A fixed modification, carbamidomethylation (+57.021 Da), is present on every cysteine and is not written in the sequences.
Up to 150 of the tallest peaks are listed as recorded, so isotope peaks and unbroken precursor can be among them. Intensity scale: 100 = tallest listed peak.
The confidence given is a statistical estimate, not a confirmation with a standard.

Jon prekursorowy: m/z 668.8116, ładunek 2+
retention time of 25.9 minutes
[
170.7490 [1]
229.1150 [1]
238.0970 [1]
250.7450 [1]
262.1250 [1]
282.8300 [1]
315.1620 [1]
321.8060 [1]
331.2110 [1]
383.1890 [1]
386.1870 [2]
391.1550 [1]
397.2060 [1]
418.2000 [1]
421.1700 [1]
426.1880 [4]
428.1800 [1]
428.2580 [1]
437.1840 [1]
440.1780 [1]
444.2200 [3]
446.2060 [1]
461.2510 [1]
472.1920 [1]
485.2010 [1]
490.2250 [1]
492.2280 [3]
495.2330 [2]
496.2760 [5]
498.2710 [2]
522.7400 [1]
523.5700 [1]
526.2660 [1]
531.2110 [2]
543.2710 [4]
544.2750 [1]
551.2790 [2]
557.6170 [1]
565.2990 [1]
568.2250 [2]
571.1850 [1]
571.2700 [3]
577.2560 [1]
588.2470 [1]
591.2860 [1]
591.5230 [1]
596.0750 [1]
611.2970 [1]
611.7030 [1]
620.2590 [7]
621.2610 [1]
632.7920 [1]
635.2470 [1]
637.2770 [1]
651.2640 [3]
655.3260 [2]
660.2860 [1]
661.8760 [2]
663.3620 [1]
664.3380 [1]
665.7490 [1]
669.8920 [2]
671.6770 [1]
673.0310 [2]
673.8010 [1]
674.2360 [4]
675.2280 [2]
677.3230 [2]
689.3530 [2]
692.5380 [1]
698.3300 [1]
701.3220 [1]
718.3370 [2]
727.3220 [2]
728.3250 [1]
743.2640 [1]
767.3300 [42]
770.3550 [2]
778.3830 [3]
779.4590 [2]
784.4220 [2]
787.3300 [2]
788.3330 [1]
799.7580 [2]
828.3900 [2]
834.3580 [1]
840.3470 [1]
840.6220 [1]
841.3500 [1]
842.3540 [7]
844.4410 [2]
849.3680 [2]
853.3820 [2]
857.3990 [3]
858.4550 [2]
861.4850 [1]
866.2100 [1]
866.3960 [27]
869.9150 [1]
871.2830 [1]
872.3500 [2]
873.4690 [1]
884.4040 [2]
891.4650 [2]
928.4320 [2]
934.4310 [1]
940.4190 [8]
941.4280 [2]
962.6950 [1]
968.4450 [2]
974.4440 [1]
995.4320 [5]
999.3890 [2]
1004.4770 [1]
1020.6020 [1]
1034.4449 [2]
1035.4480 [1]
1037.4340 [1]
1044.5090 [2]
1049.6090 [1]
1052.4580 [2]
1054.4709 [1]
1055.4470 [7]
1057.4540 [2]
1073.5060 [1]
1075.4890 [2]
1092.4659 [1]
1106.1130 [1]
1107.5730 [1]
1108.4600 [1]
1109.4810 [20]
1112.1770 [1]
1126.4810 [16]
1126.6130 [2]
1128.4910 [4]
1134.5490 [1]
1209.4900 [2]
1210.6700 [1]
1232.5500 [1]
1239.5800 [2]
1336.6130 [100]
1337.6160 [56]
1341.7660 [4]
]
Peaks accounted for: parent+ 1336.6130, parent+ M+1 1337.6160, y10+ 1126.4810, y8+ 940.4190, y9+ 1055.4470, b5+ 496.2760, y4+ 492.2280, y11+ 1239.5800, b10+ 1075.4890, b9-H2O+ 928.4320, y8+ M+1 941.4280, b6+ 611.2970, b4+ 397.2060, b7+ 698.3300, y10-H2O+ 1108.4600, y9-H2O+ 1037.4340
Proposed peptide: PIADVDSFTEDK
How sure: 0.99
Next best: n/a
Modifications: none
Formula: C58H89N13O23
Theoretical neutral mass: 1335.6194 Da
Precursor mass error: -8.1 ppm
Share of listed intensity explained: 43%
Cleavages seen: 9 of 11
Source protein: T-complex protein 1 subunit delta (PDIGIT_LOCUS4559, A0A9W4U8Y1)
Location: 339-350
Organism: Periconia digitata
Observed mass: 1335.609 Da
Stretches of unproven order: T9-E10, D11-K12

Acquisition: Sampled organism(s): Periconia digitata. Proteolytic enzyme: trypsin. What were the spectra measured on? timsTOF Pro.